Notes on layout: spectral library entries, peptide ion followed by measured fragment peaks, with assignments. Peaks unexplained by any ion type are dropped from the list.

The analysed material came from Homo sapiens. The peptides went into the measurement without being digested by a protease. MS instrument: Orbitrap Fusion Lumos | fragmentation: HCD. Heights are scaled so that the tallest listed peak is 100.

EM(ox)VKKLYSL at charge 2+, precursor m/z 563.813
132.102 11 y1
136.076 29 immonium Y
201.124 11 y2-H2O
213.087 9 b2-CH4SO
219.134 40 y2
259.075 18 b2-H2O
277.085 14 b2
445.744 9 b7-H2O^2
498.266 17 b8^2
499.290 9 y8^2
531.813 54 parent-CH4SO^2
554.808 100 parent-H2O^2
623.376 12 y5
751.471 21 y6
850.541 22 y7
890.485 10 b7-H2O
908.488 12 b7
Estimated probability: 99%

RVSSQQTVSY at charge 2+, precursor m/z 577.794
136.076 23 immonium Y
182.081 60 y1
187.108 13 int. VS
251.103 5 y2-H2O
256.177 6 b2
269.113 83 y2
343.683 12 b6^2
385.201 61 b7-H2O^2
394.207 28 b7^2
430.241 7 b4
434.735 10 b8-H2O^2
487.257 11 b9^2
558.302 27 b5
658.363 6 a6
686.358 41 b6
759.408 12 a7
769.396 43 b7-H2O
787.407 55 b7
858.480 59 a8
886.474 100 b8
945.511 8 a9
955.489 6 b9-H2O
973.505 20 b9
Estimated probability: 99%

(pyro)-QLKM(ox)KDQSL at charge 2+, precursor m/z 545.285
132.102 8 y1
197.129 8 a2
219.134 18 y2
329.182 4 y3-H2O
347.193 4 y3
353.219 7 b3
372.191 7 b6^2
424.221 7 y7-H2O^2
427.707 9 b7-NH3^2
433.226 7 y7^2
436.221 6 b7^2
462.218 6 y4
470.730 8 b8-H2O^2
471.223 9 b8-NH3^2
479.737 14 b8^2
500.253 4 b4
513.285 100 parent-CH4SO^2
536.278 16 parent-H2O^2
536.775 18 parent-NH3^2
590.314 9 y5
628.352 4 b5
673.352 8 y6-CH4SO
679.378 5 b6-CH4SO
725.368 4 b6-H2O
737.351 11 y6
743.377 11 b6
807.438 7 b7-CH4SO
871.434 10 b7
Estimated probability: 99%

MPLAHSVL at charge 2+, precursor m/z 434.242
110.071 36 immonium H
132.102 45 y1
201.105 19 a2
231.170 13 y2
275.644 14 b5^2
310.155 19 b6-H2O^2
319.160 28 b6^2
322.188 16 int. LAH
359.716 13 y7-H2O^2
368.721 68 y7^2
409.222 17 int. LAHS
419.240 55 int. PLAH
437.250 17 y4-H2O
455.261 32 y4
506.272 71 int. PLAHS
508.289 22 y5-H2O
526.299 22 y5
550.280 14 b5
605.341 45 int. PLAHSV
619.300 24 b6-H2O
637.315 28 b6
639.384 25 y6
718.428 25 y7-H2O
736.435 100 y7
Estimated probability: 99%